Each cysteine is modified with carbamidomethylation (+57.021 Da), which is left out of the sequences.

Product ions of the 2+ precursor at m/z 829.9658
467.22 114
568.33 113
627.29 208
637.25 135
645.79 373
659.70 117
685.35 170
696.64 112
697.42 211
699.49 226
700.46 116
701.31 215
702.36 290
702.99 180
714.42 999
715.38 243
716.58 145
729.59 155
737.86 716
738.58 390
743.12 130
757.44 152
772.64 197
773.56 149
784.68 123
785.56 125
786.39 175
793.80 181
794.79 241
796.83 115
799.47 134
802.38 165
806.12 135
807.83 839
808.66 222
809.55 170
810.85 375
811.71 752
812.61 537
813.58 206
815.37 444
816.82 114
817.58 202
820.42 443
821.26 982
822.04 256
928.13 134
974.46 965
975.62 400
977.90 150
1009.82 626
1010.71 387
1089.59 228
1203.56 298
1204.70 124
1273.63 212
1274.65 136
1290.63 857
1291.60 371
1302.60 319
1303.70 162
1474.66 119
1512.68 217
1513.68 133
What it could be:
* AIAISNDFISNRPIK - 0.99
Monoisotopic mass: 1657.9152 Da; Error: +1.1 ppm; Matched intensity: 48%; Bond coverage: 10 of 14; Protein match: tRNA dimethylallyltransferase (MOD5, P07884); Residues: 331-345; Species: Saccharomyces cerevisiae; Precursor neutral mass: 1657.917 Da; Order not shown by the fragments: A1-I2, F8-I9, N11-R12, P13-I14
Explained peaks: 627.29 y5, 645.79 y11(2+), 685.35 b7, 702.36 y12(2+), 714.42 y6, 715.38 y6 isotope, 737.86 y13(2+), 815.37 b8-NH3, 821.26 p-H2O(2+), 974.46 y8, 975.62 y8 isotope, 1089.59 y9, 1203.56 y10, 1204.70 y10 isotope, 1273.63 y11-NH3, 1274.65 y11-NH3 isotope, 1290.63 y11, 1291.60 y11 isotope, 1302.60 b12, 1303.70 b12 isotope, 1474.66 y13, 1512.68 b14, 1513.68 b14 isotope

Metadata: The sample was prepared from Saccharomyces cerevisiae. Conditions of this sample: run type: fraction series; material: mother cells; time: one synchronized cell cycle from virgin G1 cells; fraction: 23. The digestion used trypsin. Instrument used: LTQ Orbitrap. The fragment scans are low resolution (about ±0.5 m/z).